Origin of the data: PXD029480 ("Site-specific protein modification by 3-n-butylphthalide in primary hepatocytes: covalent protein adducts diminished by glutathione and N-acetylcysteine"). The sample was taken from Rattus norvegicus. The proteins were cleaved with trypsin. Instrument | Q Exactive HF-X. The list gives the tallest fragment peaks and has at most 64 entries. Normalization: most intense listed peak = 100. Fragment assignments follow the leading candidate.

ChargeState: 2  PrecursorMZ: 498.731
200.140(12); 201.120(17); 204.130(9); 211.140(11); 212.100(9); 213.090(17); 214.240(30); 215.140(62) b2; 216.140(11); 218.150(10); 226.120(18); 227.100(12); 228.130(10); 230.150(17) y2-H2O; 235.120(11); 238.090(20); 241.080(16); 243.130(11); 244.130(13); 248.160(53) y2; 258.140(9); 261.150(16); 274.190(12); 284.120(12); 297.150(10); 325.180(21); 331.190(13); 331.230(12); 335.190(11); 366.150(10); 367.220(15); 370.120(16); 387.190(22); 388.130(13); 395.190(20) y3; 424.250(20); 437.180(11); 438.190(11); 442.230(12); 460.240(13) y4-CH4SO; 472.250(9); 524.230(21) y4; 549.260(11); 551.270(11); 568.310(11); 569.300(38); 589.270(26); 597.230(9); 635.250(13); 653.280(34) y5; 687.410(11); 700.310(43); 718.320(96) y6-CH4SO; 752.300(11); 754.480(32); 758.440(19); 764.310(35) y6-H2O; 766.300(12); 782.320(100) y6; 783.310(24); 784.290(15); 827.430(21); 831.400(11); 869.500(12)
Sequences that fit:
1. TLEEEM[+15.9949]TK | 0.99
Calculated monoisotopic mass: 995.4481 Da
Matched intensity: 36%
Cleavages seen: 5 of 7
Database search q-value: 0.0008
Source protein: Protein disulfide-isomerase (P4hb, P04785)
Taxon: Rattus norvegicus
Termini: one end was not made by the enzyme
Residues whose order the peaks leave open: T1-L2, T7-K8